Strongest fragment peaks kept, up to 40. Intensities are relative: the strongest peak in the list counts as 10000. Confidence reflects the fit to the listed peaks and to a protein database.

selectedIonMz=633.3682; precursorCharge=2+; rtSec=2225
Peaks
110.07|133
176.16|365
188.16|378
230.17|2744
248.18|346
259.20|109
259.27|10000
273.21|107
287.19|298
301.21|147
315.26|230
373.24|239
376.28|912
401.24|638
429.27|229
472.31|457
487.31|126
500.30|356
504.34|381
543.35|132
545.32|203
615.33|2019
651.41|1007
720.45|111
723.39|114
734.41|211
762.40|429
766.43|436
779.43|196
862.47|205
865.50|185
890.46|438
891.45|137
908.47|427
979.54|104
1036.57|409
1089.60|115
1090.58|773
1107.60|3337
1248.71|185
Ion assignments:
* 376.28 = y1
* 504.34 = y2
* 651.41 = y3
* 766.43 = y4
* 865.50 = y5
* 979.54 = y6
* 287.19 = b1
* 401.24 = b2
* 500.30 = b3
* 615.33 = b4
* 762.40 = b5
* 890.46 = b6
* 487.31 = y2-NH3
* 259.20 = a1
* 373.24 = a2
* 472.31 = a3
* 734.41 = a5
* 862.47 = a6
* 230.17 = intact tag
Candidate peptides: {"[+229.1629]-GNVDFQK[+229.1629]": "very high"}
Mods: a TMT 6/10/11-plex tag on the N-terminus and a TMT 6/10/11-plex tag on K7 | Chemical formula: C51[13C]8H94N12[15N]2O16 | Monoisotopic mass: 1264.7181 Da | Mass error: +2.9 ppm | Bond coverage: 6 of 6 | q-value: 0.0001 | Protein: 4-hydroxy-tetrahydrodipicolinate synthase (dapA, Q04796) | Location: 18-24 | Species: Bacillus subtilis

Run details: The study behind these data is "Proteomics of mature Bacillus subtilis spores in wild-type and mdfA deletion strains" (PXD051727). The sample comes from Bacillus subtilis PY79. Experimental condition: strain: PY79; material: mature spores; extract: high pH reversed-phase peptide fraction; fraction: 4. Protease: trypsin. Recorded on Orbitrap Fusion.